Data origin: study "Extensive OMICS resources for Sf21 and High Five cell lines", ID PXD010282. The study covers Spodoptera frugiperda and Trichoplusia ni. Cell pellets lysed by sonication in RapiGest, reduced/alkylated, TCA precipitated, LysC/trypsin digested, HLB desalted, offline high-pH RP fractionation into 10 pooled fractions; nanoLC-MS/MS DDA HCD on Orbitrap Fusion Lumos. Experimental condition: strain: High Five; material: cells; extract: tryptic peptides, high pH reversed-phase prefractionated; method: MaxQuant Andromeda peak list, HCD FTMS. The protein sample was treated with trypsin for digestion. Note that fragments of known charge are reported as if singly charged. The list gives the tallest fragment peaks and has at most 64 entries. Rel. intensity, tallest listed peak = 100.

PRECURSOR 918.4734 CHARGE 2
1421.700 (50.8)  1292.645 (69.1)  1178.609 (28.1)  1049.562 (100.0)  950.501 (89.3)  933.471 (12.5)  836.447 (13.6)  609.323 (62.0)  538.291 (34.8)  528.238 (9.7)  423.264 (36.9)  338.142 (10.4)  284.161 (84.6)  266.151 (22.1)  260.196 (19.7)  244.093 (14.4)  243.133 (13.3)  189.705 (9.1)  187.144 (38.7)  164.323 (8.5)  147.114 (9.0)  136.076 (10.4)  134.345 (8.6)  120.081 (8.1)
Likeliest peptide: LSTLENEVNNIAN[Deamidated]YIK
Reliability: 0.99
Modified residues: deamidation on N13; Molecular formula: C80H130N20O29; Precursor error: +0.5 ppm; Cleavages seen: 11 of 15; Protein's organism: Trichoplusia ni; Neutral mass: 1834.932 Da
Fragment annotation:
136.076,imm. Y
147.114,y1
243.133,internal LE
244.093,internal EN
260.196,y2
284.161,b3-H2O
423.264,y3
538.291,y4
609.323,y5
836.447,y7
933.471,y8-NH3
950.501,y8
1049.562,y9
1178.609,y10
1292.645,y11
1421.700,y12